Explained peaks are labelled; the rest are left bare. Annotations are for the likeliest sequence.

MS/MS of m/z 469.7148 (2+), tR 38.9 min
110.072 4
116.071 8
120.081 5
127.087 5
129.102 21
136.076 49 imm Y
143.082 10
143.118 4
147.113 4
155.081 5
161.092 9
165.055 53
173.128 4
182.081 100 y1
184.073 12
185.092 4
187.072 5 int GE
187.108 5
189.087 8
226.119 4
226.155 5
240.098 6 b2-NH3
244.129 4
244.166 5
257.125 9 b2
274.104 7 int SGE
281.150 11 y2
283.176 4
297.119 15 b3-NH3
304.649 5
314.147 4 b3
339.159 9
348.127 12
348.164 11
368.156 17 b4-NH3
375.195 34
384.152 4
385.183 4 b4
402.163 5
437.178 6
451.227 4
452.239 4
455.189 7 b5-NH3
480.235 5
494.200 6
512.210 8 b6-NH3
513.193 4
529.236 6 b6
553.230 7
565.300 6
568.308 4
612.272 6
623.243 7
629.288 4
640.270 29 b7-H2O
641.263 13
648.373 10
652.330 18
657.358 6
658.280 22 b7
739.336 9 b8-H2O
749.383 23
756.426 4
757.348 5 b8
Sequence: QQGASGEVY 0.99
Molecular formula: C39H59N11O16; Error: +1.0 ppm; Share of listed intensity explained: 44%; Bond coverage: 6 of 8; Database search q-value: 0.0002; Protein match: Interferon regulatory factor 2-binding protein 2 (IRF2BP2, Q7Z5L9); Organism: Homo sapiens; Precursor neutral mass: 937.415 Da

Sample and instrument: Material from Homo sapiens was analysed. Recorded for this sample: extract: HLA-I bound peptides (immunoprecipitation). Take into account that no protease digestion was applied to these peptides. Instrument: Orbitrap Fusion Lumos; fragmentation: HCD.